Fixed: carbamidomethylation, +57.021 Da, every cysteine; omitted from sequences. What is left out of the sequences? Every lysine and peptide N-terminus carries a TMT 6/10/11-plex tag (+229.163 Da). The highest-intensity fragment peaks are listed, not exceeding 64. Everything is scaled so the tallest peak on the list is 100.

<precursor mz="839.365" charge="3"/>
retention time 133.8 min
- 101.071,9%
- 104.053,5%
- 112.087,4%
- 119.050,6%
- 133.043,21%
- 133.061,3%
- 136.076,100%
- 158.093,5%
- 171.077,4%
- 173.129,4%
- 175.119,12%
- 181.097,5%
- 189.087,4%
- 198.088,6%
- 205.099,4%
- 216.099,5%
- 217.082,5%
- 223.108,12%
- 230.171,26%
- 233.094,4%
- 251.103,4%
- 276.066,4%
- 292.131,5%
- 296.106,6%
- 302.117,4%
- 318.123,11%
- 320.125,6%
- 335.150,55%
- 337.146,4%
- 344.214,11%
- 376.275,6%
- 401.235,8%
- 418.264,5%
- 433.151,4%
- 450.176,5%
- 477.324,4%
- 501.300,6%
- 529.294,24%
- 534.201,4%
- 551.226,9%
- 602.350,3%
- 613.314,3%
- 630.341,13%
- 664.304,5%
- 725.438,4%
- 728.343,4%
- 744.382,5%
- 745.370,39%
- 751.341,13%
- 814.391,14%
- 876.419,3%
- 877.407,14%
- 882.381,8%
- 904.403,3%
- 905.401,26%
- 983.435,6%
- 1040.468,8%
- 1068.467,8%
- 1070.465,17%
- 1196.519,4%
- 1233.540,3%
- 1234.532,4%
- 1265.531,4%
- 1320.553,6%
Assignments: immonium Q (101.07), immonium M (104.05), immonium R-NH3 (112.09), immonium C(cam) (133.04), immonium Y (136.08), y1-NH3 (158.09), internal ST-H2O (171.08), y1 (175.12), internal ST (189.09), internal QS-H2O (198.09), internal TM-CO (205.10), internal QS (216.10), y3-NH3^2+ (217.08), internal SY-CO (223.11), tag ion (230.17), internal TM (233.09), internal SY (251.10), internal N(deam)C (276.07), internal YQ (292.13), internal STM-H2O (302.12), y2-NH3 (318.12), internal STM (320.13), y2 (335.15), b1 (344.21), b2 (401.24), y3-NH3 (433.15), y3 (450.18), a3 (501.30), b3 (529.29), y4-NH3 (534.20), y4 (551.23), a4 (602.35), b4-NH3 (613.31), b4 (630.34), y5 (664.30), b5-NH3 (728.34), b5 (745.37), y6 (751.34), a6 (877.41), y7 (882.38), b6 (905.40), y8 (983.44), a7 (1040.47), b7 (1068.47), y9 (1070.47), b8 (1196.52), b9-H2O (1265.53), y11 (1320.55)
Proposed peptides:
- NGQTN(deam)CYQSYSTMSITDCR (confidence 0.99)
Modified residues: deamidation on N5
Chemical formula: C98[13C]4H159N28[15N]O39S3
Intensity explained: 88%
Bonds covered: 17 of 18
Protein: Ribonuclease pancreatic (RNASE1, P61823)
Position in protein: 93-111
Residues whose order the peaks leave open: S9-Y10

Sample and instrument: This one is from Mus musculus. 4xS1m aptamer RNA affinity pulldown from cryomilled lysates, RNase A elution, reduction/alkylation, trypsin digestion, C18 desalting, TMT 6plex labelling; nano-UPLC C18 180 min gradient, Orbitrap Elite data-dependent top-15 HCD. Experimental condition: strain: C3H/10T1/2; material: cell lysate; extract: 4xS1m aptamer RNA pulldown, RNase A eluate. Cleaved with trypsin. Instrument and fragmentation method: LTQ Orbitrap Elite, HCD.